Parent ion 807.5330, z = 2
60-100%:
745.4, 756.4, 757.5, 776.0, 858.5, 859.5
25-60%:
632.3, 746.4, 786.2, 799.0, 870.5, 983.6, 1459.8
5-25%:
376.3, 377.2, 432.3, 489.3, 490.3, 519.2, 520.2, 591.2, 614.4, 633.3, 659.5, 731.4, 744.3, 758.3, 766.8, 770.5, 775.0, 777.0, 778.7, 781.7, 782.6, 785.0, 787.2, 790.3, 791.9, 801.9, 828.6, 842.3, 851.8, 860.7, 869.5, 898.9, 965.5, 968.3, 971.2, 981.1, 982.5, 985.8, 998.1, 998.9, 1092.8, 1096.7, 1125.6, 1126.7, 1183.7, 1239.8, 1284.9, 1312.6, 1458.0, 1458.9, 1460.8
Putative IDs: {"[TMT6plex]-TTSLILPGIIK[TMT6plex]": "99%"}
Mods: a TMT 6/10/11-plex tag on the N-terminus and a TMT 6/10/11-plex tag on K11
Formula: C70[13C]8H138N14[15N]2O19
Theoretical neutral mass: 1613.0533 Da
From protein: Guanylate cyclase soluble subunit alpha-1 (GUCY1A1, Q02108)
Protein positions: 210-220
Order taken from the database: T1-T2, G8-I9
What each peak is:
y1 376.3
b2 432.3
y2 489.3
y2 isotope 490.3
b3 519.2
b4-H2O 614.4
b4 632.3
y4 659.5
b5 745.4
b5 isotope 746.4
y5 756.4
b6 858.5
y6 869.5
y7 982.5
b9 1125.6

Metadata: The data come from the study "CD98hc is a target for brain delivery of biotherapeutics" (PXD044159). Organism of origin: Homo sapiens. The protein sample was treated with trypsin for digestion. How were the spectra acquired? On Orbitrap Fusion, using CID. Fragment tolerance: 0.5 m/z.